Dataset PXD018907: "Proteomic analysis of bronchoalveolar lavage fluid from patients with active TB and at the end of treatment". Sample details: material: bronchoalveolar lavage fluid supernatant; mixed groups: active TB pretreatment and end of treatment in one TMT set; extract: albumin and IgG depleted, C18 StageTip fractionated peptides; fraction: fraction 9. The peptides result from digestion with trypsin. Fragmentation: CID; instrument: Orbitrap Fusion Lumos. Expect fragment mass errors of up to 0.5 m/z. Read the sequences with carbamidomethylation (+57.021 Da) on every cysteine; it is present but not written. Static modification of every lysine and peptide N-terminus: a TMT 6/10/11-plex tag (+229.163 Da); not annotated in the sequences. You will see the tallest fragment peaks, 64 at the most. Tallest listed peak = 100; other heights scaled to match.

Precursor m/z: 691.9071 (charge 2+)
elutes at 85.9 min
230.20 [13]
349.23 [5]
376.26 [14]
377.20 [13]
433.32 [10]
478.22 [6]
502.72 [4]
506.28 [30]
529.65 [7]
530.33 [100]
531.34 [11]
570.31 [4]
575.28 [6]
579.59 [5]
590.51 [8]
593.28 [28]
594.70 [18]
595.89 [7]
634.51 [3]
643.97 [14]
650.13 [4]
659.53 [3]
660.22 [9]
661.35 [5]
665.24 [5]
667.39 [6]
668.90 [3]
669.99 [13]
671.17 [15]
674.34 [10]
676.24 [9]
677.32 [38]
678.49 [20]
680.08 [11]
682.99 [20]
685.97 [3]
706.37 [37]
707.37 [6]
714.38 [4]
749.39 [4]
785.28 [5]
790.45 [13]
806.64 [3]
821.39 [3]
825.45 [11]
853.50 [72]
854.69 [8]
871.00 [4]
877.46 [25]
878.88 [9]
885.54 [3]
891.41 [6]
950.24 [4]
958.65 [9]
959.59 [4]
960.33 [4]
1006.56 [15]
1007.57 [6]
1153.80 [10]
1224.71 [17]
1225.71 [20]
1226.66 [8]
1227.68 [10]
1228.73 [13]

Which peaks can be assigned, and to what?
{"y1": 376.26, "y2": 433.32, "y3": 530.33, "y4": 677.32, "y5": 790.45, "y6": 877.46, "y7": 1006.56, "b1": 377.20, "b2": 506.28, "b3": 593.28, "b4": 706.37, "b5": 853.50, "b3-H2O": 575.28, "a1": 349.23, "a2": 478.22, "a5": 825.45, "parent-H2O^2+": 682.99, "y3 M+1": 531.34, "y4 M+1": 678.49, "b4 M+1": 707.37, "b5 M+1": 854.69}

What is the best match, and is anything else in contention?
FESLFPGK [0.99]